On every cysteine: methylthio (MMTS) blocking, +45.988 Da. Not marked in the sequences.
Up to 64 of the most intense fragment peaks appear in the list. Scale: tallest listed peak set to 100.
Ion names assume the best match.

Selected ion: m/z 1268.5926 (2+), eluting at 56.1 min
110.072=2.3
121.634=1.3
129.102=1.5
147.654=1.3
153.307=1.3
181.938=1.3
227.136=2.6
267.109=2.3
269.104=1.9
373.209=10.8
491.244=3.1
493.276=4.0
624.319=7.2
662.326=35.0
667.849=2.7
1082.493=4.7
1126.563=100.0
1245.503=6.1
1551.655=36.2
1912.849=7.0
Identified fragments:
mz,ion
373.209,y3
1245.503,y11
1912.849,y17
493.276,b4
624.319,b5
1082.493,b19^2+
129.102,y1-H2O
110.072,immonium H
Call: ILEHMPVTNQKPDTDEAEDPEK
Match probability: 60%
Runners-up: another sequence or form (40%)

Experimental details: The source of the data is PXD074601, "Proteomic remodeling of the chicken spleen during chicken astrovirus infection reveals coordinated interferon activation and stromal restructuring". Taxonomy: Gallus gallus. Recorded for this sample: strain: specific-pathogen-free White Leghorn; material: spleen; time: 4 days post-infection. Cleavage enzyme: trypsin. Run on Q Exactive.